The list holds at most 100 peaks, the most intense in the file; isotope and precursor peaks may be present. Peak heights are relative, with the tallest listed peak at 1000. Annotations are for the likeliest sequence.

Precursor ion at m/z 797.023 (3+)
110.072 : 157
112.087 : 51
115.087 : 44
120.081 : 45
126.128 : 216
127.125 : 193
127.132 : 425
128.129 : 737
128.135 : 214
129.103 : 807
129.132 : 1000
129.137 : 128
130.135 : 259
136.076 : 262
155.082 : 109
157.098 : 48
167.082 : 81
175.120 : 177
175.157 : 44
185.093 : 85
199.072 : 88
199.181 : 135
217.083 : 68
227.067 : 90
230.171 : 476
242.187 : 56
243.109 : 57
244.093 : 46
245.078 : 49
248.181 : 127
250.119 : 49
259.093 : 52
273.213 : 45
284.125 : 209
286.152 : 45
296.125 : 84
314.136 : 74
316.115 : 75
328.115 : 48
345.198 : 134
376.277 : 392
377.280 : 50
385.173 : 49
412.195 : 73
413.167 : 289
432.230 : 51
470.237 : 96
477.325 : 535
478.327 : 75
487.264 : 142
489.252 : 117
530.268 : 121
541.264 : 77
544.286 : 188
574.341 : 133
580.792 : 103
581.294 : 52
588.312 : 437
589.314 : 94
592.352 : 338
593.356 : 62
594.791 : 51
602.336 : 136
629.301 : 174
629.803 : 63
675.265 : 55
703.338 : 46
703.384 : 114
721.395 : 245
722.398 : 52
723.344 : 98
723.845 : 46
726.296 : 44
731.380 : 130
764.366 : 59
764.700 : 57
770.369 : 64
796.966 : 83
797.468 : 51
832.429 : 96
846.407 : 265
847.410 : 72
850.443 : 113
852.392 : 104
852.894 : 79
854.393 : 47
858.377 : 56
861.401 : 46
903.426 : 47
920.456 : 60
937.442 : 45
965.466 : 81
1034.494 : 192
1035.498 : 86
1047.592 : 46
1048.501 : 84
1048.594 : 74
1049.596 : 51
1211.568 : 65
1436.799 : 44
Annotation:
immonium R-NH3 112.09
immonium F 120.08
reporter ion 126.13
reporter ion 127.13
reporter ion 127.13
reporter ion 128.13
reporter ion 128.14
reporter ion 129.13
reporter ion 129.14
reporter ion 130.14
y1 175.12
tag ion 230.17
y2-NH3 286.15
internal DTP-H2O 296.13
internal DTP 314.14
b1 345.20
b2 432.23
y4-NH3 470.24
y4 487.26
b3 489.25
b8++ 530.27
a4 574.34
y5 588.31
y5 iso1 589.31
b9++ 594.79
b4 602.34
b10-H3PO4++ 629.30
b10-H3PO4++ iso1 629.80
y6 703.34
a5 703.38
y13-H3PO4++ 723.34
y13-H3PO4++ iso1 723.85
b5 731.38
p-H3PO4+++ 764.37
p-H3PO4+++ iso1 764.70
b6 846.41
b6 iso1 847.41
b14-H3PO4++ 852.39
b14-H3PO4++ iso1 852.89
b7 903.43
y8 937.44
y9 1034.49
y9 iso1 1035.50
Candidate: [TMT6plex]-DSGLEDGRES[Phospho]PSFDTPSQR
Posterior probability: 99%
Other candidates: -
Elemental formula: C92[13C]4H151N27[15N]O41P | Share of listed intensity explained: 53% | Backbone bonds with an ion: 15 of 18

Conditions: The sample derives from Mus musculus.